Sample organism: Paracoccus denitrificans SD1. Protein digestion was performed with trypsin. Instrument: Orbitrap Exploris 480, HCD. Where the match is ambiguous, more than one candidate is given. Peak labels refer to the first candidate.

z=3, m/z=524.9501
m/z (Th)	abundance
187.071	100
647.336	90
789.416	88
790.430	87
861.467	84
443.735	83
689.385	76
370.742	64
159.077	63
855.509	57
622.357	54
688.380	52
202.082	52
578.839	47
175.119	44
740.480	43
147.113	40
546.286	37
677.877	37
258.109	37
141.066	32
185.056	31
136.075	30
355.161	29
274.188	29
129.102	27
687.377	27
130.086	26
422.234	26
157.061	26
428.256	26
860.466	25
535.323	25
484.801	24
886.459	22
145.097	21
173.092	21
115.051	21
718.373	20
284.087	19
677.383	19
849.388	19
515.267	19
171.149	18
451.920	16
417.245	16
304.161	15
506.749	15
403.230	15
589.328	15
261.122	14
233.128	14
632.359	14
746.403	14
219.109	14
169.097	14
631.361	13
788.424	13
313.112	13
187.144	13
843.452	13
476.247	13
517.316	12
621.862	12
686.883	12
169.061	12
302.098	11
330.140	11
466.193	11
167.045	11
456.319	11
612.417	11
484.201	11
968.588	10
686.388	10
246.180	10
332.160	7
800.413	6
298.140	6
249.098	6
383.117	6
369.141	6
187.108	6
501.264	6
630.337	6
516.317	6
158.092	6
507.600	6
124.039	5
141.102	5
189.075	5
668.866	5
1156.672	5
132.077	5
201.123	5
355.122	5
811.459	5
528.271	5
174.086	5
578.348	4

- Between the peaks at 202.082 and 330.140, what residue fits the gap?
  The gap comes to 128.058. The residue that fits is glutamine (Q), residue mass 128.059.

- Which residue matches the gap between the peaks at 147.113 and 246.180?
  With a residue mass of 99.068, valine (V) matches the gap of 99.067.

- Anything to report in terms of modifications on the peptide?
  Yes. Modification entry: deamidation on N8.

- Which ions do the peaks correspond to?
  147.11 y1, 246.18 y2, 456.32 y4, 612.42 y5, 740.48 y6, 370.74 y6(2+), 855.51 y7, 428.26 y7(2+), 968.59 y8, 484.80 y8(2+), 535.32 y9(2+), 1156.67 y10, 578.84 y10(2+), 622.36 y11(2+), 686.39 y12(2+), 202.08 b2, 330.14 b3, 129.10 y1-18, 130.09 y1-17, 677.38 y12-18(2+), 677.88 y12-17(2+), 185.06 b2-17, 313.11 b3-17, 174.09 a2

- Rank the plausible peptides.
  SNQSSTIN[+0.9840]QRPLVK [99%]

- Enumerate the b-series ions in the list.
  b2 and b3.

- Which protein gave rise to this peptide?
  DNA-directed RNA polymerase subunit beta (rpoB, A1B015), residues 782 to 795.

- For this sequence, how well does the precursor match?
  Calculated m/z 524.9495 implies an error of +1.1 ppm.

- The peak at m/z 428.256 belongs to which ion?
  The peak at m/z 428.256 is the ion y7(2+), which here means the last 7 residues (NQRPLVK), charge 2+.